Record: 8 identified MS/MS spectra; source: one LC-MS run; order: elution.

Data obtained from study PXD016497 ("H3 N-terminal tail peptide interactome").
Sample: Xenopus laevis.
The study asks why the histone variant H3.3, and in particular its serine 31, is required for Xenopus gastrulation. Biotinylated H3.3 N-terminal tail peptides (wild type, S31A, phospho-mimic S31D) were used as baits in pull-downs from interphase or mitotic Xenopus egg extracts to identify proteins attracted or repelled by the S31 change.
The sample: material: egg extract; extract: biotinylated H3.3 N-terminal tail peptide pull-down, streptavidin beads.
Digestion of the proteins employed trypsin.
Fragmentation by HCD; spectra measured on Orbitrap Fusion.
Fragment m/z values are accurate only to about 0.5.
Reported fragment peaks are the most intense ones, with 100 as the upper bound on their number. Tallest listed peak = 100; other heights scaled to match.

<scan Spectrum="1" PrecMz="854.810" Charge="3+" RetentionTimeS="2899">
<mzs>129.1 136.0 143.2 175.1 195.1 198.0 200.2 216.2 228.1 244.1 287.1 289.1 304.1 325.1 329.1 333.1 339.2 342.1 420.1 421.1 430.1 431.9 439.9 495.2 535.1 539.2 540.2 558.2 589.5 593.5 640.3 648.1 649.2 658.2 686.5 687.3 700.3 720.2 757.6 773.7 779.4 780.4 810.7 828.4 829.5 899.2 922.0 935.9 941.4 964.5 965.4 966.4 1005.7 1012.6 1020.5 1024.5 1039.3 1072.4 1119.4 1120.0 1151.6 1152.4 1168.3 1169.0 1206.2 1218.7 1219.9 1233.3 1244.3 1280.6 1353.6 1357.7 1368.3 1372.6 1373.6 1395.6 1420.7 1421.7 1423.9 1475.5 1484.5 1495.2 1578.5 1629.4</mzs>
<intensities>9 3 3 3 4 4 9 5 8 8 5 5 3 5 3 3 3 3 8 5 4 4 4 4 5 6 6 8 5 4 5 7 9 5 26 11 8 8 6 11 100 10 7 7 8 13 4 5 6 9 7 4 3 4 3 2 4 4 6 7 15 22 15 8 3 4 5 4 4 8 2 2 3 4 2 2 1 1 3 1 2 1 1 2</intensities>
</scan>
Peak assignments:
y1: 175.1
y7: 700.3
y8: 828.4
y9: 941.4
y11 2+: 589.5
y13 2+: 686.5
y18 2+: 899.2
y24 2+: 1168.3
y24 3+: 779.4
b3: 325.1
b7-H2O: 649.2
a2: 200.2
Peptide: NLPPSGTVPASGIPPHVIKAPASQAR
ID confidence: 90%

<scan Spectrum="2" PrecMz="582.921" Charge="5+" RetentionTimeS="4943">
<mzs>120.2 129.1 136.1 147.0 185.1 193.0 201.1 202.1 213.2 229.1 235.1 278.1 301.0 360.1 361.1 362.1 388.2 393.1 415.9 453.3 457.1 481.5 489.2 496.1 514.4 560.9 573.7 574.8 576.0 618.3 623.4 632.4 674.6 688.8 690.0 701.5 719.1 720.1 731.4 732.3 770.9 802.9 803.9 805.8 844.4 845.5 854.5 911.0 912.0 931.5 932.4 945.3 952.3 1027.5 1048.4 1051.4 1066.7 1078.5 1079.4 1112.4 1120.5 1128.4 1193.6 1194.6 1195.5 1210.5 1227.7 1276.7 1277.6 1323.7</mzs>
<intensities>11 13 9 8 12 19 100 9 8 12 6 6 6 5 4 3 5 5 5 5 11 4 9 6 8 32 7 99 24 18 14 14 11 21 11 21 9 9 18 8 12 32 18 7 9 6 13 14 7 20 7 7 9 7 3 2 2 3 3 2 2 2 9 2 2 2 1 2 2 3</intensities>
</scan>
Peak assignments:
y1: 147.0
y3: 388.2
y4: 489.2
y5: 618.3
y6: 731.4
y7: 844.4
y8: 931.5
y9: 1078.5
y10: 1193.6
y16 2+: 911.0
b2: 229.1
b12 2+: 632.4
b13 2+: 688.8
y1-H2O: 129.1
y11-NH3: 1323.7
a2: 201.1
Imm-F: 120.2
y6 isotope: 732.3
y7 isotope: 845.5
y8 isotope: 932.4
y10 isotope: 1194.6
Peptide: DLPRIEGRPGATLPPM[+15.9949]DFSILETKLK
ID confidence: 99%

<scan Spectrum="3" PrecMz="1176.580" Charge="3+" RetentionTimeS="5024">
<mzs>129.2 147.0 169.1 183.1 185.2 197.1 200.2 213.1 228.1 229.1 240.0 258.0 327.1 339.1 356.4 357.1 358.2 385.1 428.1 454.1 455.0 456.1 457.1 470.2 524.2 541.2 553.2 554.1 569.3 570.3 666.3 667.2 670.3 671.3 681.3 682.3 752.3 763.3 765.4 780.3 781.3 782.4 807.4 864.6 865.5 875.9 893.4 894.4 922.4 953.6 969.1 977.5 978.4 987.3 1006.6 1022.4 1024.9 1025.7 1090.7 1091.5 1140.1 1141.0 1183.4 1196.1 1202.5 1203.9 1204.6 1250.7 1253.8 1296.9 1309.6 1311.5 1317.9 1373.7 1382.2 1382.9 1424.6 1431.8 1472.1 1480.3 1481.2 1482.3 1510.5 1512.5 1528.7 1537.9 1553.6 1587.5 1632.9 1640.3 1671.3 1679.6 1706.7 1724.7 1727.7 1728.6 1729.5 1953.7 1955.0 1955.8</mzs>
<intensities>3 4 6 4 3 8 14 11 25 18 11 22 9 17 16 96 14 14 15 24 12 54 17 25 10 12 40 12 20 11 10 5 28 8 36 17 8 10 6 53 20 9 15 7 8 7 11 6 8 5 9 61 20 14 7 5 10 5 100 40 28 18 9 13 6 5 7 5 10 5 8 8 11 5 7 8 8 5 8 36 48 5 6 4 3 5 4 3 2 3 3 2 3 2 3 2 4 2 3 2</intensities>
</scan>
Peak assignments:
y1: 147.0
y6: 670.3
y7: 807.4
y8: 922.4
y11: 1311.5
y12: 1424.6
y13: 1553.6
y15: 1727.7
y15 2+: 864.6
y17: 1953.7
y17 2+: 977.5
y19 2+: 1090.7
y20 2+: 1140.1
y22 2+: 1253.8
y23 2+: 1317.9
y24 2+: 1382.2
y25 2+: 1431.8
y26 2+: 1480.3
y26 3+: 987.3
y27 3+: 1024.9
b3: 357.1
b4: 456.1
b5: 569.3
b6: 666.3
b7: 765.4
b9: 1022.4
y2-NH3: 258.0
y3-H2O: 385.1
b3-H2O: 339.1
a5: 541.2
b3 isotope: 358.2
b4 isotope: 457.1
b6 isotope: 667.2
y6 isotope: 671.3
y15 isotope: 1728.6
Peptide: VEQVLPVEQVQVPEPESSELEMEDHPVAQQK
ID confidence: 99%

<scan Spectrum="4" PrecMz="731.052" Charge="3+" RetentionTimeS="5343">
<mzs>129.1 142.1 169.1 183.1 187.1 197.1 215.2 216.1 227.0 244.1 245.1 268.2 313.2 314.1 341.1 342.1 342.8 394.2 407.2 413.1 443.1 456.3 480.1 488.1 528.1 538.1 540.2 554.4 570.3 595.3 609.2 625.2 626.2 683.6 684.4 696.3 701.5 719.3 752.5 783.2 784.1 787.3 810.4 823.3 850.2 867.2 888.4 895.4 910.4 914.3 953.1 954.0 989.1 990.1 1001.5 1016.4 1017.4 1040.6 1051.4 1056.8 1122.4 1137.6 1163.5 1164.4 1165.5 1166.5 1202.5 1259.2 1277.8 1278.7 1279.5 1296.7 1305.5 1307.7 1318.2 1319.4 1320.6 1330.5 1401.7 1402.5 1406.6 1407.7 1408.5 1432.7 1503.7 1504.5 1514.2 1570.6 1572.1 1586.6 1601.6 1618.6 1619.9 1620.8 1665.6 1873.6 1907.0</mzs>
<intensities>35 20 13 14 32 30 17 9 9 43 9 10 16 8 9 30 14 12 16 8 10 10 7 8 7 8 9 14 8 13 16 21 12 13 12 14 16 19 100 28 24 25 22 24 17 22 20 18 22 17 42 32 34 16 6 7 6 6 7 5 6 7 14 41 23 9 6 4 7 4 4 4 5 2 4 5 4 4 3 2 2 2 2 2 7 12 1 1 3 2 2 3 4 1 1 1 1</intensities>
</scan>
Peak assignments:
y6: 787.3
y6 2+: 394.2
y8: 1016.4
y9: 1163.5
y12: 1406.6
y13: 1503.7
y13 2+: 752.5
y14: 1618.6
y14 2+: 810.4
y16 2+: 910.4
y17 2+: 953.1
y18 2+: 989.1
b2: 215.2
b2-H2O: 197.1
b3-H2O: 268.2
b10-H2O 2+: 456.3
a2: 187.1
y7 or b17 2+: 888.4
y12 isotope: 1407.7
Peptide: LTASSLDPSGVFKTPSWIER
ID confidence: 99%

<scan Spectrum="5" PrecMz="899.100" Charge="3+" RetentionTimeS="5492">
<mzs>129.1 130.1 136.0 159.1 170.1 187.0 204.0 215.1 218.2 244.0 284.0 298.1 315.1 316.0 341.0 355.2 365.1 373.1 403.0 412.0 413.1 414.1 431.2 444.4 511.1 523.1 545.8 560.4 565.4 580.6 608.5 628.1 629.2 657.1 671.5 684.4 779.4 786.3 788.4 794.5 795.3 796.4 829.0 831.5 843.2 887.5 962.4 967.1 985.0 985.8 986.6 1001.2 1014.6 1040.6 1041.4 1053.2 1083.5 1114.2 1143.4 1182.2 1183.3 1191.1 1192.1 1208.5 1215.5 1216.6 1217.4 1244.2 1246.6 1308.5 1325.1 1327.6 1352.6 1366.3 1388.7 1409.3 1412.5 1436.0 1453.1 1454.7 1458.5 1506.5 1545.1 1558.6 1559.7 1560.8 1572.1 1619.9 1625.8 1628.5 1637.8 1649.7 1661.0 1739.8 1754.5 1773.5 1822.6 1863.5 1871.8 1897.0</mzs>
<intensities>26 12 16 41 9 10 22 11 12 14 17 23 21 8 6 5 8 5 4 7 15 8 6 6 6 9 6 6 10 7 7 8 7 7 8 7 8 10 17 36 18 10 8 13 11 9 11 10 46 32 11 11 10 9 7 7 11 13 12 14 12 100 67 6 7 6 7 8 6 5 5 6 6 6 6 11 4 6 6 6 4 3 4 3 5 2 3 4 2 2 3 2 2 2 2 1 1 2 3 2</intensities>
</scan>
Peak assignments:
y2: 218.2
y3: 365.1
y10: 1215.5
y10 2+: 608.5
y12: 1458.5
y13 2+: 779.4
y14 2+: 829.0
y17: 1871.8
y18 2+: 985.0
y20 2+: 1114.2
y22 2+: 1191.1
y22 3+: 794.5
b2: 315.1
y1-H2O: 129.1
y19-H2O 2+: 1040.6
y22-H2O 2+: 1182.2
b2-NH3: 298.1
b20-H2O 2+: 1083.5
Imm-W: 159.1
y10 isotope: 1216.6
Peptide: WQPGEEPAGSVVQDSRLDTMFFAK
ID confidence: 99%

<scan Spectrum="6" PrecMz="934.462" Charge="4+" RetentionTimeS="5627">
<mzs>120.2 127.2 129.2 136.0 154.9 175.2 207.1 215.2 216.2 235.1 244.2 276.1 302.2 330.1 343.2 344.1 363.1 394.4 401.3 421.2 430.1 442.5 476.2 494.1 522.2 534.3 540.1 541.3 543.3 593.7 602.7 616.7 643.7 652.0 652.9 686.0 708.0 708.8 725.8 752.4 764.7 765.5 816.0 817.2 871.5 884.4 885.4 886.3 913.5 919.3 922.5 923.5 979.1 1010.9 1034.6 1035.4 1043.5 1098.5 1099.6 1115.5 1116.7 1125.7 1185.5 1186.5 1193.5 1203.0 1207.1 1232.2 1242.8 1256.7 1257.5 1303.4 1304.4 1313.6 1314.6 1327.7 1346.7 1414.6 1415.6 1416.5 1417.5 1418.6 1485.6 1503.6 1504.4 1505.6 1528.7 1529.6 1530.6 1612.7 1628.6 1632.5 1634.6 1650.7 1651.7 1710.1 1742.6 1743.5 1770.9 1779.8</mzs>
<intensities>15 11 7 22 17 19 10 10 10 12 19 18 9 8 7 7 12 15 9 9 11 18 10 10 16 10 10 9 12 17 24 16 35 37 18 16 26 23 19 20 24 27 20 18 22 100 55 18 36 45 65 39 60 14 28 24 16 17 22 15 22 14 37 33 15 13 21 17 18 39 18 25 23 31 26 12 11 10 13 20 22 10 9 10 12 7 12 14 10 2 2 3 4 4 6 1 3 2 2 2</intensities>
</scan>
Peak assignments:
y3: 421.2
y4: 522.2
y6 2+: 394.4
y7: 884.4
y9: 1098.5
y10: 1185.5
y11: 1256.7
y12: 1313.6
y13: 1414.6
y13 2+: 708.0
y14: 1528.7
y16: 1742.6
y17 2+: 922.5
y18 2+: 979.1
y19 2+: 1043.5
y20 2+: 1116.7
b2: 154.9
b3: 302.2
b10 2+: 543.3
b11 2+: 616.7
b12: 1303.4
b12 2+: 652.0
b13: 1416.5
b14: 1503.6
b14 2+: 752.4
b15: 1650.7
y17-H2O 2+: 913.5
b14-H2O: 1485.6
b15-H2O: 1632.5
a5: 476.2
y7 isotope: 885.4
y10 isotope: 1186.5
y11 isotope: 1257.5
b12 isotope: 1304.4
y12 isotope: 1314.6
b14 isotope: 1504.4
y14 isotope: 1529.6
y16 isotope: 1743.5
Peptide: GPFTTDSHQNFALSFQLTDVNTGASLTPHQTFVR
ID confidence: 99%

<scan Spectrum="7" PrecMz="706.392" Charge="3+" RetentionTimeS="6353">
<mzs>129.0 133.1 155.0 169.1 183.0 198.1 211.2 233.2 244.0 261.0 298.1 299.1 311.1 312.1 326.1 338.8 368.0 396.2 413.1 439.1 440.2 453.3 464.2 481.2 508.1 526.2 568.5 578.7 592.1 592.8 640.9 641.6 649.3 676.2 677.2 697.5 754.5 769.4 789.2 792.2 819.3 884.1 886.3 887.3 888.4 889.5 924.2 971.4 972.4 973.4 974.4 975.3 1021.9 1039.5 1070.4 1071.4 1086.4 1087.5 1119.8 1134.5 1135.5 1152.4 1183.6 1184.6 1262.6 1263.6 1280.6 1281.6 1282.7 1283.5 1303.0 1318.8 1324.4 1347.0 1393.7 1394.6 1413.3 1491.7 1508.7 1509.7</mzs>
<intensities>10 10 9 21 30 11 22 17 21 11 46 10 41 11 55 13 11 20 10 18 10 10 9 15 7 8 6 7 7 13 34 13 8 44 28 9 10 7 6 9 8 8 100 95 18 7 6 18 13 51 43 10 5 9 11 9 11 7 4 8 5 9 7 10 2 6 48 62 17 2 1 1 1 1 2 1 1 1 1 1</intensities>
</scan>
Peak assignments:
y7: 769.4
y9: 971.4
y10: 1070.4
y11: 1183.6
y11 2+: 592.8
y12: 1280.6
y12 2+: 640.9
y13: 1393.7
y13 2+: 697.5
y14 2+: 754.5
b3: 244.0
y1-H2O: 129.0
y12-H2O: 1262.6
y12-NH3: 1263.6
b2-H2O: 169.1
b5-H2O: 396.2
b9-H2O: 819.3
y9 isotope: 972.4
y10 isotope: 1071.4
y13 isotope: 1394.6
Peptide: EGGLGPVNIPLVSDLTHSIAK
ID confidence: 90%

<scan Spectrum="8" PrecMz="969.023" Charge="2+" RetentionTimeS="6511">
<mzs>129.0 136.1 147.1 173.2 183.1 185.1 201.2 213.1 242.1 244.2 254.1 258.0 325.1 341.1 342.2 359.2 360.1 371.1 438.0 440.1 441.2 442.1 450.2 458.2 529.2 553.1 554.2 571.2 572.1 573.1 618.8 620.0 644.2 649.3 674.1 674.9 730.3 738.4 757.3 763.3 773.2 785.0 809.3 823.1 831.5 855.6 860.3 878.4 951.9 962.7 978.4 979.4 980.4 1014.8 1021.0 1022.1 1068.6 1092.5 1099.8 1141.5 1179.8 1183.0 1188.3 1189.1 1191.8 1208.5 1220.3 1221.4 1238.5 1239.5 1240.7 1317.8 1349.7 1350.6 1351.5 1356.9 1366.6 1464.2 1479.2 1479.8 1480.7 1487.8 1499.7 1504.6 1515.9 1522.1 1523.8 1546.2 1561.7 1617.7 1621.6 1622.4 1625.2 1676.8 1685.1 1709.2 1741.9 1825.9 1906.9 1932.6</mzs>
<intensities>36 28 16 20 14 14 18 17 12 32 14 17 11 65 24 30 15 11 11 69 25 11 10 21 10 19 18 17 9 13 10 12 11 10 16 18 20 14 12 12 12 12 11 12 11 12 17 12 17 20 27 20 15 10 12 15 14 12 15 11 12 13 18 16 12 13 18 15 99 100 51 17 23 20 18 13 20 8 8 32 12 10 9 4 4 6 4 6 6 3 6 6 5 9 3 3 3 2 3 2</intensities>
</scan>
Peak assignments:
y1: 147.1
y5: 529.2
y7: 730.3
y8: 831.5
y9: 978.4
y10: 1141.5
y11: 1238.5
y11 2+: 620.0
y12: 1366.6
y13: 1479.8
b3: 258.0
b5: 458.2
b6: 571.2
y1-H2O: 129.0
y2-H2O: 242.1
y12-NH3: 1349.7
b5-H2O: 440.1
b6-H2O: 553.1
b4-H2O or y3-H2O: 341.1
y3 or b4: 359.2
Imm-Y: 136.1
b5-H2O isotope: 441.2
b6 isotope: 572.1
y9 isotope: 979.4
y12-NH3 isotope: 1350.6
y13 isotope: 1480.7
Peptide: DAATVLQPYFTSNGLVIK
ID confidence: 95%